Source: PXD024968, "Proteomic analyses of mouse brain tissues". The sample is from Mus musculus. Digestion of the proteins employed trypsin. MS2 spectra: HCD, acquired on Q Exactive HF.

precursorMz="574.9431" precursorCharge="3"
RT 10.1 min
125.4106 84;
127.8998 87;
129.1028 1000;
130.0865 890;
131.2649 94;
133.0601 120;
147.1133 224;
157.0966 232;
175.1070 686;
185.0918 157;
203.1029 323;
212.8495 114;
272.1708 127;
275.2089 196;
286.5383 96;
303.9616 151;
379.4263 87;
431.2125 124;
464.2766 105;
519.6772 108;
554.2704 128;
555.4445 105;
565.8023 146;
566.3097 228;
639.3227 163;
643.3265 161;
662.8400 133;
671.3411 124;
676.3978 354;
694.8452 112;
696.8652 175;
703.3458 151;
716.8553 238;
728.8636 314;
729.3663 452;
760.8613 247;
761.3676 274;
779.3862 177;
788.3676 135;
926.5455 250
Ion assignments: 147.11 is y_1; 275.21 is y_2; 676.40 is y_6; 926.55 is y_8; 565.80 is y_10^2; 639.32 is y_11^2; 703.35 is y_12^2; 760.86 is y_13^2; 203.10 is b_2; 129.10 is y_1-18; 130.09 is y_1-17; 694.85 is y_12-17^2; 728.86 is y_13-64^2; 185.09 is b_2-18; 175.11 is a_2; 729.37 is y_13-64^2+i; 761.37 is y_13^2+i
Rank 1: TTDQM[Oxidation]GM[Oxidation]HISSQVKK (0.99)
Molecular formula: C69H119N21O26S2; Calculated monoisotopic mass: 1721.8077 Da; Precursor mass error: -0.1 ppm; Backbone bonds with an ion: 8 of 14; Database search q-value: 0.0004; Source protein: Titin (Ttn, A2ASS6); Precursor neutral mass: 1721.807 Da